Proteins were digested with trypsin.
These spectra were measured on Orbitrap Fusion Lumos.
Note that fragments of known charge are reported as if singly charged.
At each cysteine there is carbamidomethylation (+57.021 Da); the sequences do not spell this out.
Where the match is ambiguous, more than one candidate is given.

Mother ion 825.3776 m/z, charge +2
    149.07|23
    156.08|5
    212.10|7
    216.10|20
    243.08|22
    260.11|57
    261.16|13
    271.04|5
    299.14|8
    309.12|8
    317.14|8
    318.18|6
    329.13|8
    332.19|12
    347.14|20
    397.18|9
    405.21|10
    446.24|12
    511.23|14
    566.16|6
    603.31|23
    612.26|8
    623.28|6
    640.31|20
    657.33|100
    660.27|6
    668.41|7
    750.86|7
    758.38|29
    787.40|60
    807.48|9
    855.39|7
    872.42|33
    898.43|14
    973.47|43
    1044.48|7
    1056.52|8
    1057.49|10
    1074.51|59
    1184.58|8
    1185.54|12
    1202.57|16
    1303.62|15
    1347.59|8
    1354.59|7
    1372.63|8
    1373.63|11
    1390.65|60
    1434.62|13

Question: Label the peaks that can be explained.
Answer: 261.16 -> y2+, 332.19 -> y3+, 446.24 -> y4+, 657.33 -> y6+, 758.38 -> y7+, 872.42 -> y8+, 973.47 -> y9+, 1074.51 -> y10+, 1202.57 -> y11+, 1303.62 -> y12+, 1390.65 -> y13+, 260.11 -> b2+, 347.14 -> b3+, 640.31 -> y6-NH3+, 855.39 -> y8-NH3+, 1056.52 -> y10-H2O+, 1057.49 -> y10-NH3+, 1185.54 -> y11-NH3+, 1372.63 -> y13-H2O+, 1373.63 -> y13-NH3+, 750.86 -> y14-H2O++, 243.08 -> b2-NH3+, 329.13 -> b3-H2O+, 660.27 -> b6-NH3+, 212.10 -> int PN, 216.10 -> int QS, 299.14 -> int QST-H2O, 317.14 -> int QST, 397.18 -> int PNNA, 511.23 -> int PNNAN

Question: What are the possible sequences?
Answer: {"MQSTQTTNTPNNANK": "99%"}

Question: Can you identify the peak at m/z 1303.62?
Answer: m/z 1303.62 is identified as y12+, representing the last 12 residues (TQTTNTPNNANK), charge 1+.